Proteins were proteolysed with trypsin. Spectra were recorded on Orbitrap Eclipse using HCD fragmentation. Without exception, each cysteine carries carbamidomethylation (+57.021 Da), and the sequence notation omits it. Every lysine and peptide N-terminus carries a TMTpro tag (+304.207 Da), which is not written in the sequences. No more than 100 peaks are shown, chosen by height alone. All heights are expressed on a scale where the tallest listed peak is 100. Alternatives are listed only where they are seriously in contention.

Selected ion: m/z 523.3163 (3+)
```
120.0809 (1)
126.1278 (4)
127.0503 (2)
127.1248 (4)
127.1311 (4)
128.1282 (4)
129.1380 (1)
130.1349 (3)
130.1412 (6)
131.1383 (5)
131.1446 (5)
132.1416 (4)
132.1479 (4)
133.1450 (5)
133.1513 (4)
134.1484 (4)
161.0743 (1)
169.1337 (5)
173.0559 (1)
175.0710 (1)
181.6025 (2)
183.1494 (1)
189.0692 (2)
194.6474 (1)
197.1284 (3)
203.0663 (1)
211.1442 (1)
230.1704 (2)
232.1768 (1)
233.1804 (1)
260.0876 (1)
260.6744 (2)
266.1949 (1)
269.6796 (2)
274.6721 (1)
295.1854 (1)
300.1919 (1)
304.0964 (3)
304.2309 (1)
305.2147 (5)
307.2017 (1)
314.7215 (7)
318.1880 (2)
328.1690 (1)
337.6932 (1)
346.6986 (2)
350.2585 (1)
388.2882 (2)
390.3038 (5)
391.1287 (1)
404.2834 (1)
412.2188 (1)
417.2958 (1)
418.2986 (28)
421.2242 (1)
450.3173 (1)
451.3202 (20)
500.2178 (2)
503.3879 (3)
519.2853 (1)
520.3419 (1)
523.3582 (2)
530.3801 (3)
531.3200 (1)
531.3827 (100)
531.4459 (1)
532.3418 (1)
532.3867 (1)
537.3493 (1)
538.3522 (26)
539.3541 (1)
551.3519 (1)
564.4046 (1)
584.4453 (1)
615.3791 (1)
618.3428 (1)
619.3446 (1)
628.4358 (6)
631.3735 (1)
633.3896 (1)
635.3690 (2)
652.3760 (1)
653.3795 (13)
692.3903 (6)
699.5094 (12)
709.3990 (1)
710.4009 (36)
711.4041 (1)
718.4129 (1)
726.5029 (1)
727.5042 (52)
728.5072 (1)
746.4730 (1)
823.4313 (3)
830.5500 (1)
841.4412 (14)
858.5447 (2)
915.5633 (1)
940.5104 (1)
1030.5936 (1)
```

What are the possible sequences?
LLPVMGDSK
Confidence in the match: confident, 99%

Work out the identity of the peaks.
126.1278 = reporter ion; 127.1248 = reporter ion; 127.1311 = reporter ion; 128.1282 = reporter ion; 129.1380 = reporter ion; 130.1349 = reporter ion; 130.1412 = reporter ion; 131.1383 = reporter ion; 131.1446 = reporter ion; 132.1416 = reporter ion; 132.1479 = reporter ion; 133.1450 = reporter ion; 133.1513 = reporter ion; 134.1484 = reporter ion; 161.0743 = int(MG-CO); 169.1337 = int(PV-CO); 173.0559 = int(GD); 175.0710 = int(DS-CO); 183.1494 = int(LP-CO); 189.0692 = int(MG); 197.1284 = int(PV); 203.0663 = int(DS); 211.1442 = int(LP); 260.0876 = int(GDS); 260.6744 = y2-H2O++; 269.6796 = y2++; 304.0964 = int(MGD); 305.2147 = tag ion; 318.1880 = y3-H2O++; 328.1690 = int(PVM); 346.6986 = y4-H2O++; 390.3038 = a1; 391.1287 = int(MGDS); 412.2188 = y5-H2O++; 418.2986 = b1; 421.2242 = y5++; 451.3202 = y1; 500.2178 = int(PVMGD); 503.3879 = a2; 519.2853 = y7++; 520.3419 = y2-H2O; 531.3827 = b2; 532.3867 = b2 13C; 538.3522 = y2; 539.3541 = y2 13C; 628.4358 = b3; 635.3690 = y3-H2O; 653.3795 = y3; 692.3903 = y4-H2O; 699.5094 = a4; 710.4009 = y4; 711.4041 = y4 13C; 727.5042 = b4; 728.5072 = b4 13C; 823.4313 = y5-H2O; 830.5500 = a5; 841.4412 = y5; 858.5447 = b5; 915.5633 = b6; 940.5104 = y6; 1030.5936 = b7

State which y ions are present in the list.
y1, y2, y3, y4, y5, y6 and y7.

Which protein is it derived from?
26S proteasome non-ATPase regulatory subunit 2 (Psmd2, Q8VDM4), residues 501 to 509.

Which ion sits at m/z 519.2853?
You are looking at y7++ at m/z 519.2853, which corresponds to the last 7 residues (PVMGDSK), charge 2+.